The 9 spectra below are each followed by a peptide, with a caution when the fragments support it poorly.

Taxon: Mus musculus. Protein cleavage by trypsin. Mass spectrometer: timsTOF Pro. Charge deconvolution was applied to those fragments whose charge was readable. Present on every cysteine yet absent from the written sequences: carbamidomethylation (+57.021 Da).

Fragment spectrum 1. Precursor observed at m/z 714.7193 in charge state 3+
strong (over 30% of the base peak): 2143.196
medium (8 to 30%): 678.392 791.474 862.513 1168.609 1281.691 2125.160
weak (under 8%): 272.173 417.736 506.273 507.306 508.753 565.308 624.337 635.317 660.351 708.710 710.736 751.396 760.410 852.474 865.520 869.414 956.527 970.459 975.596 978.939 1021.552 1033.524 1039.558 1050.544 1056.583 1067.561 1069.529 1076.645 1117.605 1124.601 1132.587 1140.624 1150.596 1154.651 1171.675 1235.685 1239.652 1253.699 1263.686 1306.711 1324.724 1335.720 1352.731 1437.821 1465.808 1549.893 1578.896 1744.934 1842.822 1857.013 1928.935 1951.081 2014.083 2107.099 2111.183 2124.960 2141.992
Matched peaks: y_4 at 506.273, y_5 +E at 635.317, y_7 +SF at 869.414, y_8 +T at 970.459, y_9 +V at 1069.529, y_10 +V at 1168.609, y_13++ +HPV at 751.396, y_18 at 2014.083, y_10-H2O at 1150.596, b_6-NH3 at 624.337, b_7-H2O at 760.410, b_9-H2O at 956.527, b_10-NH3 at 1056.583, b_11-H2O at 1154.651, precursor-H2O+++ at 708.710
Assignment: QGTLQIHPVVVTSFEIAM[Oxidation]R
Match confidence: 90%
Alternatives: nothing close

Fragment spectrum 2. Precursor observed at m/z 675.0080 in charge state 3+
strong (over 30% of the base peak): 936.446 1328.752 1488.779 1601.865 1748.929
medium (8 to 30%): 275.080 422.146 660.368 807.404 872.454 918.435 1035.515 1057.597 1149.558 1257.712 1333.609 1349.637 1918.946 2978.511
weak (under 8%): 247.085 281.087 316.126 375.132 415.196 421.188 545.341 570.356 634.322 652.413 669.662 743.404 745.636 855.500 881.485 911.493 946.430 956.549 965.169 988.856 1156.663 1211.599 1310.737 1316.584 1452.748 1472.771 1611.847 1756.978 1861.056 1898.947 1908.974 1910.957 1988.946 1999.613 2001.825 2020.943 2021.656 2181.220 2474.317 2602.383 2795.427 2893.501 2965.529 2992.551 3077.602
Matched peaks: y_5 at 570.356, y_7 +ER at 855.500, y_8 +T at 956.549, y_9 +T at 1057.597, y_10 +V at 1156.663, y_11 +T at 1257.712, y_12 +A at 1328.752, y_13 +C at 1488.779, y_14 +L at 1601.865, y_15 +F at 1748.929, y_16 +C at 1908.974, b_2 +NC at 275.080, b_3 +F at 422.146, y_12-H2O at 1310.737, a_2 at 247.085, int. CFL at 421.188
Assignment: NCFLCATVTTERPVQVK
Match confidence: 99%
Alternatives: nothing close

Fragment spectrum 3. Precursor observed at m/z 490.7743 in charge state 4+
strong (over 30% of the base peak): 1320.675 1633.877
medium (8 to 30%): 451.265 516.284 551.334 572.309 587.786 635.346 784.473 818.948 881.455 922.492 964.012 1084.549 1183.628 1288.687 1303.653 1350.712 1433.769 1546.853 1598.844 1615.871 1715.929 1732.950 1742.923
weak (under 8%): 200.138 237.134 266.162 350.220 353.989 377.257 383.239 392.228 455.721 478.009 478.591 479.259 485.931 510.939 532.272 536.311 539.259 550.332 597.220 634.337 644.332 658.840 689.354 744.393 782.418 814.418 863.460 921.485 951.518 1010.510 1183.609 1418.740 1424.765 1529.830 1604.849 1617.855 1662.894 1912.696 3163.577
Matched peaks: y_3 +VHK at 383.239, y_5 +NH at 634.337, y_8 +SSL at 921.485, y_9 +Y at 1084.549, y_10 +V at 1183.628, y_11 +H at 1320.675, y_12 +L at 1433.769, y_12+++ at 478.591, y_13 +I at 1546.853, y_13+++ at 516.284, y_14 +S at 1633.877, y_15 +V at 1732.950, y_2-H2O at 266.162, y_11-NH3 at 1303.653, y_13-NH3 at 1529.830, y_14-H2O at 1615.871, y_15-NH3 at 1715.929, a_2 at 200.138, int. HV at 237.134, int. LHV at 350.220, int. SILH at 451.265
Assignment: NIVSILHVYSSLNHVHK
Match confidence: 99%
Alternatives: nothing close

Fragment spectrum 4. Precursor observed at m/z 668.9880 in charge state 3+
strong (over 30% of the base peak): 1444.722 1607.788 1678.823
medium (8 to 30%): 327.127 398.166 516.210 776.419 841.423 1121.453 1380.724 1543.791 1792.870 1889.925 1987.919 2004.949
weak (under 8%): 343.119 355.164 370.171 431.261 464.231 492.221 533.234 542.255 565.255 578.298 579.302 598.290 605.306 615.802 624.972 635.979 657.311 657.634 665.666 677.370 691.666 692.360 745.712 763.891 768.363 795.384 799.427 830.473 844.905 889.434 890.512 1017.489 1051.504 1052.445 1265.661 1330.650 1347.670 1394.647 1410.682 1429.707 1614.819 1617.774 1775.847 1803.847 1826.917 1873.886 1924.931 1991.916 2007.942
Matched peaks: y_4 at 431.261, y_5 +M[Oxidation] at 578.298, y_6 +V at 677.370, y_11 at 1347.670, y_12 +P at 1444.722, y_13 +Y at 1607.788, y_14 +A at 1678.823, y_15 +N at 1792.870, y_15+++ at 598.290, y_16 +P at 1889.925, b_3 +DPN at 327.127, b_4 +A at 398.166, b_9 at 1052.445, y_11-NH3 at 1330.650, y_12-CH4SO at 1380.724, y_13-CH4SO at 1543.791, y_13-H2O++ at 795.384, y_14-CH4SO at 1614.819, y_15-NH3 at 1775.847, a_4 at 370.171, precursor at 2004.949, int. PQE at 355.164, int. PQEH at 492.221, int. PQEHL at 605.306, int. PQEHLY at 768.363
Assignment: DPNAYPQEHLYVM[Oxidation]VNAK
Match confidence: 99%
Alternatives: nothing close

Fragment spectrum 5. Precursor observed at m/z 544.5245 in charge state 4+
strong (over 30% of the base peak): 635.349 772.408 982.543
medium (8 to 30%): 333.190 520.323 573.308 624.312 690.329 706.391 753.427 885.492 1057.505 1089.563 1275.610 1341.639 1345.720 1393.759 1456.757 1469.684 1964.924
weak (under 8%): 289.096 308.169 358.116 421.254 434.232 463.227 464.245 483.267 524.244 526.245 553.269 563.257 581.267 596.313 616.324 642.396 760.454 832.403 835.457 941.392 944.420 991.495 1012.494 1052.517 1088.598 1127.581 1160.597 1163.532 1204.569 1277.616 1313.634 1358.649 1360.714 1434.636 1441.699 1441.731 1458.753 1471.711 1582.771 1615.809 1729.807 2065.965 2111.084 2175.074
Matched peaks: y_2 +WK at 333.190, y_5 +LM[Oxidation]L at 706.391, y_9++ at 616.324, y_10 +E at 1360.714, b_3 +GHL at 308.169, b_5 +ES at 524.244, b_6 +G at 581.267, b_9 +HPE at 944.420, b_10 +L at 1057.505, b_11 +F at 1204.569, b_12 +H at 1341.639, b_13 +Q at 1469.684, b_14 +L at 1582.771, b_15 +M[Oxidation] at 1729.807, y_5-CH4SO at 642.396, y_11-CH4SO at 1393.759, b_6-H2O at 563.257, a_6 at 553.269, a_12 at 1313.634, a_13 at 1441.699, precursor at 2175.074
Assignment: GHLESGHPELFHQLM[Oxidation]LWK
Match confidence: 99%
Alternatives: nothing close

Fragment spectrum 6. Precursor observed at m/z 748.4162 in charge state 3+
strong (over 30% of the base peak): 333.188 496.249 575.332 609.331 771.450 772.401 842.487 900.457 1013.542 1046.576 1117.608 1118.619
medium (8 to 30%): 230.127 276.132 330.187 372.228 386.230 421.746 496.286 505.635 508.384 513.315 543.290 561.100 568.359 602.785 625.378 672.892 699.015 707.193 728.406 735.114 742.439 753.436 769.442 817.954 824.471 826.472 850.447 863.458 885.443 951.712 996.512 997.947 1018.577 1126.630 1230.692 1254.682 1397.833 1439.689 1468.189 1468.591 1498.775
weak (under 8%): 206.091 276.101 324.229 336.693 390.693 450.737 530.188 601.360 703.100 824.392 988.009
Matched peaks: y_3 +TGR at 333.188, y_4 +Y at 496.249, y_5 +L at 609.331, y_6 +Y at 772.401, y_7 +Q at 900.457, y_7++ at 450.737, y_8 +L at 1013.542, y_9 +L at 1126.630, y_11 +GA at 1254.682, b_5 at 575.332, b_6++ +P at 336.693, b_7 +V at 771.450, b_7++ at 386.230, b_8 +A at 842.487, b_8++ at 421.746, b_10 +FG at 1046.576, b_11 +A at 1117.608, b_12 +L at 1230.692, b_15++ +LQY at 817.954, y_8-NH3 at 996.512, b_3-H2O at 330.187, b_7-H2O at 753.436, b_8-H2O at 824.471, a_10 at 1018.577, int. AFG at 276.132, int. PLI at 324.229, int. PVAFGA at 543.290, b_11 M+1 at 1118.619
Assignment: HPLINPVAFGALLQYLYTGR
Match confidence: 99%
Alternatives: nothing close

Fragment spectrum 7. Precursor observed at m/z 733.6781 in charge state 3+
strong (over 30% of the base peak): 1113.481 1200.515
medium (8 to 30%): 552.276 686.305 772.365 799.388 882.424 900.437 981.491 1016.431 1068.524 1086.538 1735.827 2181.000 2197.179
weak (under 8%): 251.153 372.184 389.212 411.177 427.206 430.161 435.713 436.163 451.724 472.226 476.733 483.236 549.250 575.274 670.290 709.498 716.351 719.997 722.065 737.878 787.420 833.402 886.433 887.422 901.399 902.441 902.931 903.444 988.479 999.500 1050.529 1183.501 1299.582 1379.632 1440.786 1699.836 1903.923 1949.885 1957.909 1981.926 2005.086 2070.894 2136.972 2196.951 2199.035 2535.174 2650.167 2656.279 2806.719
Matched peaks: y_4 at 389.212, y_5 +Y at 552.276, y_7 +GY at 772.365, y_8 +E at 901.399, y_9 +D at 1016.431, y_10 +P at 1113.481, y_11 +S at 1200.515, y_12 +V at 1299.582, b_2 +LH at 251.153, b_3 +C at 411.177, b_5 +FQ at 686.305, b_6 +L at 799.388, b_7 +T at 900.437, b_8 +V at 999.500, b_9 +S at 1086.538, y_4-NH3 at 372.184, b_7-H2O at 882.424, b_8-H2O at 981.491, b_9-H2O at 1068.524, int. CFQ at 436.163, int. CFQL at 549.250
Assignment: LHCFQLTVSPDEGYYQGGK
Match confidence: 99%
Alternatives: nothing close

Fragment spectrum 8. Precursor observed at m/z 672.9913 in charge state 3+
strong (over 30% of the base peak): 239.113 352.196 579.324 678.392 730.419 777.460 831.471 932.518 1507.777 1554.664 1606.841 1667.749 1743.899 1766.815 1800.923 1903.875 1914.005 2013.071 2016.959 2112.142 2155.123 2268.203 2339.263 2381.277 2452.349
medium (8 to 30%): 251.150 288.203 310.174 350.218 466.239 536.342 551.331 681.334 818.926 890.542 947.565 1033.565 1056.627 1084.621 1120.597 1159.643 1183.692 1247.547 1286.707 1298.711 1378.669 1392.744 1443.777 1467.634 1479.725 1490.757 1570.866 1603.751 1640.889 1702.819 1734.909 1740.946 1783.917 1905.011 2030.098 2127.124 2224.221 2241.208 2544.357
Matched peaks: y_2 +LR at 288.203, y_10 at 1247.547, y_12 +GY at 1467.634, y_13 +S at 1554.664, y_14 +L at 1667.749, y_15 +V at 1766.815, y_16 +H at 1903.875, b_2 +IH at 251.150, b_3 +V at 350.218, y_14-CH4SO at 1603.751, y_15-CH4SO at 1702.819, precursor at 2016.959
Assignment: IHVLSGYLM[Oxidation]CSHAEDLR
Match confidence: 90%
Alternatives: nothing close

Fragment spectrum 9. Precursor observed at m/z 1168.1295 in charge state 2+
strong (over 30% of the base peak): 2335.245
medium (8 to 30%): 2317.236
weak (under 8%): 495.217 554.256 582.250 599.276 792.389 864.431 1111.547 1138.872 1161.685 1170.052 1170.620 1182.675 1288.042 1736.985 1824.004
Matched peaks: y_10 at 1182.675, y_16 at 1736.985, y_17 +S at 1824.004, b_6 at 599.276, b_5-NH3 at 495.217, b_6-NH3 at 582.250, b_8-NH3 at 792.389, precursor at 2335.245
Assignment: QPSQASPLASSVPTSYFLLTLK
Match confidence: 60%
Alternatives: nothing close